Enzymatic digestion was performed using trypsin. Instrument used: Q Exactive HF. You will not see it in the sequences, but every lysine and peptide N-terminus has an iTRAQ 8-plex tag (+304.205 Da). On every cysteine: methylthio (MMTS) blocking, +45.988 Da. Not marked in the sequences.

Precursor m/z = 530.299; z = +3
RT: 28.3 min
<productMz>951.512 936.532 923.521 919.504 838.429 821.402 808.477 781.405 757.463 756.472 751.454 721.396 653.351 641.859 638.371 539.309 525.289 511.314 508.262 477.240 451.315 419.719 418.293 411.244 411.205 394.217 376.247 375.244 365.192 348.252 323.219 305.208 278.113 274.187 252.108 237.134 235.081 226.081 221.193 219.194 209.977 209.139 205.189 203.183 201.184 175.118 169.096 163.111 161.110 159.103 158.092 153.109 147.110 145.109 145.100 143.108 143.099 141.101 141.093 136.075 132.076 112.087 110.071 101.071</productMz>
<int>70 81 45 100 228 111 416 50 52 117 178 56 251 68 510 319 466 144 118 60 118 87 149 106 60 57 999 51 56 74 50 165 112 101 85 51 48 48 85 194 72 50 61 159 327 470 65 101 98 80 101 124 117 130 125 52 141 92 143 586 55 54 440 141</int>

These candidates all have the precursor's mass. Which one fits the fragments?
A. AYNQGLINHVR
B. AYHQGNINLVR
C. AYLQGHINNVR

Choice A, AYNQGLINHVR.

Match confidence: near certain
Annotation: 376.247 [b1] | 136.075 [imm. Y] | 638.371 [y5] | 175.118 [y1] | 525.289 [y4] | 110.071 [imm. H] | 808.477 [y7] | 539.309 [b2] | 653.351 [b3] | 838.429 [b5] | 751.454 [y6] | 305.208 [cleaved tag] | 511.314 [a2] | 101.071 [imm. Q] | 508.262 [y4-NH3] | 278.113 [internal YN] | 821.402 [b5-NH3] | 411.244 [y3] | 274.187 [y2] | 158.092 [y1-NH3] | 919.504 [y8-NH3] | 252.108 [internal NH] | 936.532 [y8] | 348.252 [a1] | 951.512 [b6] | 394.217 [y3-NH3] | 365.192 [internal INH] | 112.087 [imm. R-NH3] | 237.134 [internal HV] | 209.139 [internal HV-CO] | 781.405 [b4] | 923.521 [a6]